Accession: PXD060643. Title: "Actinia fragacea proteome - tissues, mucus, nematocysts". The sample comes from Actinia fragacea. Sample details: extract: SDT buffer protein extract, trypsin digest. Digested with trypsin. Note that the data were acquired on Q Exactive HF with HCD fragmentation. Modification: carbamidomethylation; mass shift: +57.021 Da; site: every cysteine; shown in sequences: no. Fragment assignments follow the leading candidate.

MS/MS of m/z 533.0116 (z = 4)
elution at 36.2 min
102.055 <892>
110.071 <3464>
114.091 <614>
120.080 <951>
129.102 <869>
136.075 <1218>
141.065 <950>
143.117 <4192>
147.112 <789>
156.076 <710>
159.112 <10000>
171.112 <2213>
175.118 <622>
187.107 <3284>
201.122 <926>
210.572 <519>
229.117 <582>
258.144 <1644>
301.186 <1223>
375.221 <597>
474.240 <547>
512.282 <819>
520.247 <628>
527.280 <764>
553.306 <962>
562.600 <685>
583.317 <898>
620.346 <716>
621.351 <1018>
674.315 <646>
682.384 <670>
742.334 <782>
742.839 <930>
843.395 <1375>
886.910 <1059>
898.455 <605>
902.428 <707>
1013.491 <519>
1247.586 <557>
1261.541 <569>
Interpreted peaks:
mz,ion
147.112,y1 +K
375.221,y3 +VE
512.282,y4 +H
583.317,y5 +A
682.384,y6 +V
898.455,y8 +SE
1013.491,y9 +D
1247.586,y11 +YA
843.395,y15++
562.600,y15+++
886.910,y16++ +S
187.107,b2 +SV
258.144,b3 +A
129.102,y1-H2O
159.112,a2
143.117,int(VA-CO)
171.112,int(VA)
201.122,int(EV-CO)
229.117,int(EV)
102.055,immonium E
110.071,immonium H
120.080,immonium F
136.075,immonium Y
Top hit: SVAVSPGFHYADSEVAHVEK (prob. 99%)
Elemental formula: C95H141N25O31 | Theoretical neutral mass: 2128.0225 Da | Share of listed intensity explained: 75% | Backbone bonds with an ion: 12 of 19 | Source protein: Uncharacterized protein LOC116298724 (LOC116298724, A0A6P8IBY6) | Residues: 126-145 | Observed mass: 2128.017 Da | Specificity: one end was not made by the enzyme | Stretches of unproven order: S1-V2, P6-H9, Y10-A11, S13-E14, V18-E19